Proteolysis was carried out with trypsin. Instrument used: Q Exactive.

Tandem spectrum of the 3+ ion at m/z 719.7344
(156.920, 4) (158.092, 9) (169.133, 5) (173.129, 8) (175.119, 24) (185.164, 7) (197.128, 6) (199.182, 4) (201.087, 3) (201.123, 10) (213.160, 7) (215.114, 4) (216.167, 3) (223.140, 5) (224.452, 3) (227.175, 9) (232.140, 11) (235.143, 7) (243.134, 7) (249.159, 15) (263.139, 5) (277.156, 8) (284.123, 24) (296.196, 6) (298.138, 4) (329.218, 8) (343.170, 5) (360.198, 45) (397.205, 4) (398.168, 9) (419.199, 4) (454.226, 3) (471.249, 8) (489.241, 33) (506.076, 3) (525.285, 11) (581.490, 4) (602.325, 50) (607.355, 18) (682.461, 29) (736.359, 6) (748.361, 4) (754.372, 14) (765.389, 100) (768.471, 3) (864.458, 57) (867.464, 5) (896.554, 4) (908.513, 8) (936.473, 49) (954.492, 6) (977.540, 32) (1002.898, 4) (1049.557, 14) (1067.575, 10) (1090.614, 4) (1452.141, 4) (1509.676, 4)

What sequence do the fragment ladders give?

With a charge of 3+, the precursor at m/z 719.7344 amounts to 2156.181 Da as a neutral molecule.

The y-ion series, read from the C-terminus, with a start of 19.018 (water plus a proton):
y1 175.119: +156.101 = R
y2 232.140: +57.021 = G
y3 360.198: +128.058 = Q
y4 489.241: +129.043 = E
y5 602.325: +113.084 = L/I
y6 765.389: +163.064 = Y
y7 864.458: +99.069 = V
y8 977.540: +113.082 = L/I
y9 1090.614: +113.074 = L/I
Delta (MH+ - last y): 1066.57 = unidentified residues

Series: b; read from: N-terminus; start: a proton (1.007):
b2 201.123: +200.116 = tentatively L/I + S, or T + V, order unknown
b? 754.372: +553.249 = unidentified residues
b? 867.464: +113.092 = L/I
b? 954.492: +87.028 = S
b? 1067.575: +113.083 = L/I

Sequence with mass gaps: (200.116 Da)(553.249 Da)LSLLLVYLEQGR. Each L may be isoleucine.

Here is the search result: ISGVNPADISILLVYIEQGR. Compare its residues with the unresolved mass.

200.116 Da is IS, whose residues add up to 200.116.
553.249 Da is GVNPAD, whose residues add up to 553.250.
Total: 2156.184 Da calculated, 2156.181 Da from the precursor.

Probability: 0.99
Fragment assignments: 158.092 is y1-NH3; 173.129 is a2; 175.119 is y1; 185.164 is internal LV-CO; 199.182 is internal IL-CO; 201.123 is b2; 213.160 is internal LV; 215.114 is y2-NH3; 227.175 is internal IL; 232.140 is y2; 235.143 is internal VY-CO; 243.134 is internal IE; 249.159 is internal YI-CO; 263.139 is internal VY; 277.156 is internal YI; 284.123 is internal PAD; 343.170 is y3-NH3; 360.198 is y3; 397.205 is internal PADI; 398.168 is internal NPAD; 454.226 is b5-NH3; 489.241 is y4; 602.325 is y5; 736.359 is b8-H2O; 748.361 is y6-NH3; 754.372 is b8; 765.389 is y6; 864.458 is y7; 867.464 is b9; 936.473 is b10-H2O; 954.492 is b10; 977.540 is y8; 1049.557 is b11-H2O; 1067.575 is b11; 1090.614 is y9